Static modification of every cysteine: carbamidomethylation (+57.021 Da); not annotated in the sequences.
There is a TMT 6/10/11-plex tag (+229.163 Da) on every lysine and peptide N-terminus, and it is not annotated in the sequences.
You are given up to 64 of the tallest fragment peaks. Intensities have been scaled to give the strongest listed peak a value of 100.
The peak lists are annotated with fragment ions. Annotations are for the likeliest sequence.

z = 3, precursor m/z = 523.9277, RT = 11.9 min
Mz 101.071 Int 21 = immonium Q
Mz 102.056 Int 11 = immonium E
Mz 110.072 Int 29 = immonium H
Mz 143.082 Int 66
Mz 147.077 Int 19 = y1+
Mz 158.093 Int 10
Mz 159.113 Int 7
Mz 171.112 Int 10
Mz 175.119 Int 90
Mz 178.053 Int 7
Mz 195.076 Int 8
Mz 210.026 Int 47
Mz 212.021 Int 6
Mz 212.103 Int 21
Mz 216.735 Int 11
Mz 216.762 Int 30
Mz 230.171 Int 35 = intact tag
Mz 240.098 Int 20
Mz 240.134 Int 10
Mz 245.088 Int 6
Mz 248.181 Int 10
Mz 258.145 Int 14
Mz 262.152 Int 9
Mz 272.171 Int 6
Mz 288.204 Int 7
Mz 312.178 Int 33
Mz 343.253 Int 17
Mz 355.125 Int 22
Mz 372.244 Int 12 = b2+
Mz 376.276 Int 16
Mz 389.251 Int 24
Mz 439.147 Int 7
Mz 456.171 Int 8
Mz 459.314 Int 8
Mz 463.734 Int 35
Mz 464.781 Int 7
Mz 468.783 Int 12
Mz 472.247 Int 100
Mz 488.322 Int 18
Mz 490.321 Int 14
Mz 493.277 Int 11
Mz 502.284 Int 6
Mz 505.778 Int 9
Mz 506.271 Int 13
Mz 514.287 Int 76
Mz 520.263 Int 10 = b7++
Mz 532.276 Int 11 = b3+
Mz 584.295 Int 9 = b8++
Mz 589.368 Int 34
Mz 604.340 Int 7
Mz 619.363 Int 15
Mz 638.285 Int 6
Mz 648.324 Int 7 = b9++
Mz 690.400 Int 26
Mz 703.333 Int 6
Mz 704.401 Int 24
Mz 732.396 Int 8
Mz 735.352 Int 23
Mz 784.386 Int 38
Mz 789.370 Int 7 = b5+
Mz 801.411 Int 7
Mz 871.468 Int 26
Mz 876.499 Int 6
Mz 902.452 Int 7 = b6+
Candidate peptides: {"AACEQLHQQQQ": "65%"}

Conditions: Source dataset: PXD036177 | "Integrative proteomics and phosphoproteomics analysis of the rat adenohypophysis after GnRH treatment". Organism: Rattus norvegicus. Proteins were subjected to digestion with trypsin. Mass spectrometer Q Exactive HF, fragmentation HCD.